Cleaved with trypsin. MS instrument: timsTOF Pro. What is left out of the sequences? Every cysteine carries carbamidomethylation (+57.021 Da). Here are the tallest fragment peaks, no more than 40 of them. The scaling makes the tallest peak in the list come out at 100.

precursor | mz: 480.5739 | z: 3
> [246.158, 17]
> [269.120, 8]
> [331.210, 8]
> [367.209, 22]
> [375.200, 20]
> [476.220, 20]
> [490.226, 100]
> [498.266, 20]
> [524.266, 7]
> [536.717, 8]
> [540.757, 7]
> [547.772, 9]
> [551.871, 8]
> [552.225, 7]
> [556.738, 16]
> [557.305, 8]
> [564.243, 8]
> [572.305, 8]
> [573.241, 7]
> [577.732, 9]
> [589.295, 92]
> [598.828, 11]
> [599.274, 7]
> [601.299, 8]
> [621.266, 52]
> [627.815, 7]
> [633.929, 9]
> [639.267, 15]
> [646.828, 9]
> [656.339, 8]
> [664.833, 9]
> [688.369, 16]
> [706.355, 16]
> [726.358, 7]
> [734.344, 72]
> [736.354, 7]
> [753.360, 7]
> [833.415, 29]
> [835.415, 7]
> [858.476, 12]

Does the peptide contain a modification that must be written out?
None.

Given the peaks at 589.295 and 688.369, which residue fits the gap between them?
Gap 99.074: valine (V), residue mass 99.068.

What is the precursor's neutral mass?
Take the m/z, subtract 1.00728, multiply what remains by 3, and you get 1438.700 Da.

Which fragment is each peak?
  246.158 y2
  375.200 y3
  490.226 y4
  589.295 y5
  688.369 y6
  858.476 y8
  498.266 y9++
  639.267 b6
  646.828 y12-H2O++
  564.243 b5-H2O
  621.266 b6-H2O
  734.344 b7-H2O
  833.415 b8-H2O
  524.266 b10-H2O++

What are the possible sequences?
- EDLSHGIVVDEAR: 0.99

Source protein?
Phosphate-specific transport system accessory protein PhoU (phoU, Q57AC1), residues 226 to 238.

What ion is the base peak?
That peak, m/z 490.226, is y4: the last 4 residues (DEAR), charge 1+.

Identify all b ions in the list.
b6.